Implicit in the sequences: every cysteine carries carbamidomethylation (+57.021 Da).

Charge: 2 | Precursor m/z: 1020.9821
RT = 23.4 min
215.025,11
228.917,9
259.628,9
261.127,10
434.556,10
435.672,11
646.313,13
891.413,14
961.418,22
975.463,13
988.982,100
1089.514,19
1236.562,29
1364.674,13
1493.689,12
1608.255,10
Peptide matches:
#1 M(+15.99)LSEAEKFKAEDEAEAAR [90%]
Matched intensity: 58%
Neutral mass: 2039.950 Da
Order not shown by the fragments: M1-L2, S3-E6, K7-F8, A10-D12, E13-R18
Interpreted peaks: 261.13 b2; 646.31 y6; 961.42 y9; 988.98 precursor-CH4SO(2+); 1089.51 y10; 1364.67 y12

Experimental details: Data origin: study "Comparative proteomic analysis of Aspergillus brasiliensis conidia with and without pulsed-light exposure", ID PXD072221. The material is from Aspergillus brasiliensis CBS 101740. Conditions of this sample: strain: CBS 101740; material: conidia; treatment: pulsed light; dose: 1.24 J/cm2. Digested with trypsin. Instrument = Q Exactive HF.